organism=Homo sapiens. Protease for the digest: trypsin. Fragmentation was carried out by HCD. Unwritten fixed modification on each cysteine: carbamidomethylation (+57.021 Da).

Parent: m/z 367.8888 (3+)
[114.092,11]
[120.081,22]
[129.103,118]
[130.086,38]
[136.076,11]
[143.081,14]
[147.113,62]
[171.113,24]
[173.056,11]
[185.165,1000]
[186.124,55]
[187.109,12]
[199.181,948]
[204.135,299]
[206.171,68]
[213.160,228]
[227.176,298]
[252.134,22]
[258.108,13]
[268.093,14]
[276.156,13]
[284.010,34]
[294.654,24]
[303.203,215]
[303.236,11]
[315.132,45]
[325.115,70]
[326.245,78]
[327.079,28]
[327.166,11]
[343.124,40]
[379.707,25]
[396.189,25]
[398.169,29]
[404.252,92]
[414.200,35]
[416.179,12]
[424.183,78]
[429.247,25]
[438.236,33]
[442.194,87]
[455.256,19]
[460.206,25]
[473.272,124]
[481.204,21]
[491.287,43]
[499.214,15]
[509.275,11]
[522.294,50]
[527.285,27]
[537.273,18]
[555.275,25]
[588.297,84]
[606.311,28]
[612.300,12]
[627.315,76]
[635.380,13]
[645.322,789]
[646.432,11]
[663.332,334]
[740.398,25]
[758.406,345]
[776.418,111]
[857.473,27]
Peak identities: 129.103 (y1-18), 130.086 (y1-17), 147.113 (y1), 171.113 (IG internal), 173.056 (GD internal), 185.165 (IV-28 internal), 186.124 (y2-18), 187.109 (y2-17), 199.181 (a2), 204.135 (y2), 213.160 (IV internal), 227.176 (b2), 294.654 (y6-18(2+)), 303.203 (y3), 326.245 (b3), 379.707 (y8-18(2+)), 404.252 (y4), 473.272 (y5-18), 491.287 (y5), 588.297 (y6-18), 606.311 (y6), 645.322 (y7-18), 663.332 (y7), 758.406 (y8-18), 776.418 (y8), 857.473 (y9-18)
Potential peptides:
* LIVIGDSTVGK	0.99
Modified residues: none; Molecular formula: C49H88N12O16; Precursor mass error: +0.4 ppm; Matched intensity: 83%; Neutral mass: 1100.645 Da; Order not fixed by the main ion series: none